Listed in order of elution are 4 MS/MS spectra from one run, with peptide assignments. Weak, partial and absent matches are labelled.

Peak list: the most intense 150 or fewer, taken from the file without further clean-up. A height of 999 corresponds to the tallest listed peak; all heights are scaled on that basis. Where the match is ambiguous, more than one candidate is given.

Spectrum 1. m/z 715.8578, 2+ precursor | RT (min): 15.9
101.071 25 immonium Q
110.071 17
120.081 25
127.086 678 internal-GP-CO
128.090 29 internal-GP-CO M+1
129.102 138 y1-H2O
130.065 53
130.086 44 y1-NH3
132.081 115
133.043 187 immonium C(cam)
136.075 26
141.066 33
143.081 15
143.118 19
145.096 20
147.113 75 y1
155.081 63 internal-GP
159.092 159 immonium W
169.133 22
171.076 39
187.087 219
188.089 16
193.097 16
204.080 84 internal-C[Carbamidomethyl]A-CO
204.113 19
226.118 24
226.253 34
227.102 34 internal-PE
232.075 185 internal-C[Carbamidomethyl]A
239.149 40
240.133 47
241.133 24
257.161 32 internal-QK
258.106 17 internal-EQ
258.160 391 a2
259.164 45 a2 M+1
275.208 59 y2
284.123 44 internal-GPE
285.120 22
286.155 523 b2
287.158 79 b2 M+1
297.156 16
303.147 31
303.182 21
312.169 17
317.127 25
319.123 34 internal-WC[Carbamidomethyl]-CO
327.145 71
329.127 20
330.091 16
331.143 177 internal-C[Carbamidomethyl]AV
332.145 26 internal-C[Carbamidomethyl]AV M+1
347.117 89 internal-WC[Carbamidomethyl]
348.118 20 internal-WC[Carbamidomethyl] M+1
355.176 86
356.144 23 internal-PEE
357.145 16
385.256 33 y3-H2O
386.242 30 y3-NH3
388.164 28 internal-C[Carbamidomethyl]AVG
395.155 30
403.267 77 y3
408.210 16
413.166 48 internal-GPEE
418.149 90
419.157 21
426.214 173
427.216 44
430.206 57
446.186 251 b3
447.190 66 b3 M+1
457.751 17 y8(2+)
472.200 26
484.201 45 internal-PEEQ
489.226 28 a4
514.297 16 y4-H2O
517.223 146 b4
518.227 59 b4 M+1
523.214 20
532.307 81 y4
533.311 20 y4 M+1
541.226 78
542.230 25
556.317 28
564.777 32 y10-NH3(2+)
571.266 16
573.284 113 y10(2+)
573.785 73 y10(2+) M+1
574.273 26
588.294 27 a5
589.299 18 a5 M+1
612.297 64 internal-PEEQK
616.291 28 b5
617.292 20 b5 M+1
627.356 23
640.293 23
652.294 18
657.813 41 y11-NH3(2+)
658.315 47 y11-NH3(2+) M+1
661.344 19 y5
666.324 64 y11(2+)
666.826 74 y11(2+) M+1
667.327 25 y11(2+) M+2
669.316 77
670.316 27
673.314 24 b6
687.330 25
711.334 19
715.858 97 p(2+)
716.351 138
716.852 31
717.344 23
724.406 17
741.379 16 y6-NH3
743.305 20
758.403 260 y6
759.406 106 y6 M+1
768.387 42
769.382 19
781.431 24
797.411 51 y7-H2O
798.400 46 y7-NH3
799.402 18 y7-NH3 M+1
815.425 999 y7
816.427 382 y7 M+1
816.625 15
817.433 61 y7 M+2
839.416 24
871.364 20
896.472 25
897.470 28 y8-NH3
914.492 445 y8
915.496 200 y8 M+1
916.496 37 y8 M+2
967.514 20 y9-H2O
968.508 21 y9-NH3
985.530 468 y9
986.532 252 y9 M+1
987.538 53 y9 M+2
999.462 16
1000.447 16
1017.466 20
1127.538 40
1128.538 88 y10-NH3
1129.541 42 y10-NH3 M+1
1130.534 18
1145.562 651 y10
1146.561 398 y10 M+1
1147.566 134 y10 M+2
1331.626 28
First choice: VWC[Carbamidomethyl]AVGPEEQKK, very high, 99%
Modified residues: carbamidomethylation on C3 | Theoretical neutral mass: 1429.7024 Da | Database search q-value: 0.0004 | Order taken from the database: none

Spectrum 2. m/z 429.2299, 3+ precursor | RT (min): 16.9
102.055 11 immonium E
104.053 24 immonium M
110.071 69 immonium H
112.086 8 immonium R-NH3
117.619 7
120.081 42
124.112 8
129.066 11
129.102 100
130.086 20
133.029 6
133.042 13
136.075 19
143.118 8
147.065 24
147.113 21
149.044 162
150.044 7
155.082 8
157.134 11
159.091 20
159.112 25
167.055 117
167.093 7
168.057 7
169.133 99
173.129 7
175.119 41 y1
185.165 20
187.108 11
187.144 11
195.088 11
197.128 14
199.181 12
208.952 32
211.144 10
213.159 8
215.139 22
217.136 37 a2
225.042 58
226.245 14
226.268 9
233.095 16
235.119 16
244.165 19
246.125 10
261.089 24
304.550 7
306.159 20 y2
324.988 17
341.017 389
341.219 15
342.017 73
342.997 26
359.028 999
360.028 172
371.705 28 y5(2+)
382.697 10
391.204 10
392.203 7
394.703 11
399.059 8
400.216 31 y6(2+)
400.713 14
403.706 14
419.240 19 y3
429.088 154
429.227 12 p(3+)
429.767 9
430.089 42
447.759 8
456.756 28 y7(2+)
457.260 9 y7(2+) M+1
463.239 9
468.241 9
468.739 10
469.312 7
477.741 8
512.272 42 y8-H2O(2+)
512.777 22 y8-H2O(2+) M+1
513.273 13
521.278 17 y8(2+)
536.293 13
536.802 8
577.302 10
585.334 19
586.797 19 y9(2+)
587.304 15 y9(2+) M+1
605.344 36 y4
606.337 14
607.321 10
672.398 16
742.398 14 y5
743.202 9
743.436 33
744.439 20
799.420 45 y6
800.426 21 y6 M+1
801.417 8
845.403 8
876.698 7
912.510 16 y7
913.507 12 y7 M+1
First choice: LMELGHK[Carboxymethyl]IMR, moderate, 75%

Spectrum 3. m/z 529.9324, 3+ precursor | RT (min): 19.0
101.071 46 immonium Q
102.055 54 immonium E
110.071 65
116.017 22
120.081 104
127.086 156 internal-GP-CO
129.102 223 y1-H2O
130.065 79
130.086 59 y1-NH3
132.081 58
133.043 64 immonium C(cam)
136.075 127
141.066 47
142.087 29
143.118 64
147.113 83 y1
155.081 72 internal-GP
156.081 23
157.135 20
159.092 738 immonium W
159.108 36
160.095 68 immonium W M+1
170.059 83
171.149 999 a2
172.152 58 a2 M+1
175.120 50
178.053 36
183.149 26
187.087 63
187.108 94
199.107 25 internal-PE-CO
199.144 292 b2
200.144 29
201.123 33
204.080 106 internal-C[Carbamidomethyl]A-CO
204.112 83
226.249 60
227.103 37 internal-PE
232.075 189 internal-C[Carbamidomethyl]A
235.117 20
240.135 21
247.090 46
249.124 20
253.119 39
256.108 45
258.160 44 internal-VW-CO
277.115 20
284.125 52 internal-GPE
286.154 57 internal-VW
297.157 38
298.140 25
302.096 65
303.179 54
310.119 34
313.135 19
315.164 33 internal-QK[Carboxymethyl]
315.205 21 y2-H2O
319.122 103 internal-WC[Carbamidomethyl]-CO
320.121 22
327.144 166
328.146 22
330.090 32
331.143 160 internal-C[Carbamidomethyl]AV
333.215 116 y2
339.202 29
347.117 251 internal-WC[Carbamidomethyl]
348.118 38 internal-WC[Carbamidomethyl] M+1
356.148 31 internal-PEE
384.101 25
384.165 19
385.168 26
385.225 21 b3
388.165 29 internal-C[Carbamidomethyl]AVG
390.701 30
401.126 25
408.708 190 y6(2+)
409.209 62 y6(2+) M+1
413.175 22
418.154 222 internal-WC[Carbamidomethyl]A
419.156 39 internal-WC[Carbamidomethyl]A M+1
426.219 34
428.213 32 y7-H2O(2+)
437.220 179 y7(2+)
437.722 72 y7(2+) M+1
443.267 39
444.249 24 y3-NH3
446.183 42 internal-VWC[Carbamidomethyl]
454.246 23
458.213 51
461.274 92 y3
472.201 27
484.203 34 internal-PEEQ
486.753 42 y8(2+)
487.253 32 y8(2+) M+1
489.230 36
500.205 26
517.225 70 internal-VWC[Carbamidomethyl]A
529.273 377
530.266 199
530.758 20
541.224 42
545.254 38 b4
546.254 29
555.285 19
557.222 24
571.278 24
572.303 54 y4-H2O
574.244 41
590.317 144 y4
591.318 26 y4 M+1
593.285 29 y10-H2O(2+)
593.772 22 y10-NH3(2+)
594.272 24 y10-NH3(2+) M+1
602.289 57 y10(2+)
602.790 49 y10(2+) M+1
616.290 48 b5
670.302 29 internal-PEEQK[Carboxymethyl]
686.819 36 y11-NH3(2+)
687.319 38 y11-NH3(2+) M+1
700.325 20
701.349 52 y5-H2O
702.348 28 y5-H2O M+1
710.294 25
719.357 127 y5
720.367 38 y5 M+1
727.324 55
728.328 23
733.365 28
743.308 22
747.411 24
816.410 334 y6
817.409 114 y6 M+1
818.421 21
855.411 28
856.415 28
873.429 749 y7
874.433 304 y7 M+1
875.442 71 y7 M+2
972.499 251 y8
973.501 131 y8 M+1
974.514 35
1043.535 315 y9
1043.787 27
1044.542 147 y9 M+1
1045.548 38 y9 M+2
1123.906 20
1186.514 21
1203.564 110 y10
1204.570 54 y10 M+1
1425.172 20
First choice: VVWC[Carbamidomethyl]AVGPEEQK[Carboxymethyl]K, moderate, 75%

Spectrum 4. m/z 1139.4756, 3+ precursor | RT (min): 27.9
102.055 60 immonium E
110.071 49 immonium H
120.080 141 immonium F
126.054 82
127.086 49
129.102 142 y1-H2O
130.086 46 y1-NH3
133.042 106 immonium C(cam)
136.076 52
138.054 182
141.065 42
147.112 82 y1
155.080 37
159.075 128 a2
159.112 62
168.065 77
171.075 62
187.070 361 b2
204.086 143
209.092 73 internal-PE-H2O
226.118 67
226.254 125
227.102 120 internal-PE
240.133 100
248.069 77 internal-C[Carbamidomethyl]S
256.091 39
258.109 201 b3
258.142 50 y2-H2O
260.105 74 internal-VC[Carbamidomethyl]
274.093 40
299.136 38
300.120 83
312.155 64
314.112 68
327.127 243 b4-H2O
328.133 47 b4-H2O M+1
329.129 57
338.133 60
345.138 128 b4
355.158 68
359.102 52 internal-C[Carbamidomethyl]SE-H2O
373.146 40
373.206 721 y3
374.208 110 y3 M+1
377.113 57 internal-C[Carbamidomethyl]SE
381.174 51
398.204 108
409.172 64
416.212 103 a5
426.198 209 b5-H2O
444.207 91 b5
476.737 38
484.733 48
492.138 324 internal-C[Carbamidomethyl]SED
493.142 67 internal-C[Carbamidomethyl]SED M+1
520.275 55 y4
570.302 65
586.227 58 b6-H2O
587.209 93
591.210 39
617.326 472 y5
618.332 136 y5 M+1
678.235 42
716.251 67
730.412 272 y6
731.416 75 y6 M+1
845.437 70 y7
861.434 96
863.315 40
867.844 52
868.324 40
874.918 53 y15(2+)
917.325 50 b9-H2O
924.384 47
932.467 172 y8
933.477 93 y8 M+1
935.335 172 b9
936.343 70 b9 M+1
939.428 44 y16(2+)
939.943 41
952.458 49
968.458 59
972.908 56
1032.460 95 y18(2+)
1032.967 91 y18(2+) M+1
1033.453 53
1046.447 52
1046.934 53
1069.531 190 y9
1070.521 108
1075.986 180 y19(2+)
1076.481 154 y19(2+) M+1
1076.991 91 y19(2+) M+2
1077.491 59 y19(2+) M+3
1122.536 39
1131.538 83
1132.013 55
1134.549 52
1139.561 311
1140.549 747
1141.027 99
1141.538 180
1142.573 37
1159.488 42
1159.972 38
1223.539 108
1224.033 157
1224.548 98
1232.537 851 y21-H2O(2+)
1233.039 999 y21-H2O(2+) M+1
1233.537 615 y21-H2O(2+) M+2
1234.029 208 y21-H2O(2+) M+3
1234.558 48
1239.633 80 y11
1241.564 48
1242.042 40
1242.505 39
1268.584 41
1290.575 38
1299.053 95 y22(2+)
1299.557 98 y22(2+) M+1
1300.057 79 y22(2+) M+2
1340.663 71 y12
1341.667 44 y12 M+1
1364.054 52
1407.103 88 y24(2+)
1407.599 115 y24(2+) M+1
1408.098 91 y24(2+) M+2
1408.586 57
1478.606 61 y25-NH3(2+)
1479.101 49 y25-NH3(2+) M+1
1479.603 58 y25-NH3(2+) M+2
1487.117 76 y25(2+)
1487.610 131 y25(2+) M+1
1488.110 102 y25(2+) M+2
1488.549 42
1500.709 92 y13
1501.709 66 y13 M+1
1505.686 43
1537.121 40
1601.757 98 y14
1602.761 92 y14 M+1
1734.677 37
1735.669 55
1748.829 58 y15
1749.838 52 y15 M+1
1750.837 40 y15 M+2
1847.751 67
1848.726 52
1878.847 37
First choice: GEASVC[Carbamidomethyl]SEDW[Oxidation]ESGEEFTC[Carbamidomethyl]TVAHSDLPFPEK, moderate, 75%

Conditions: Cleavage enzyme: trypsin. Instrument = Orbitrap Exploris 480.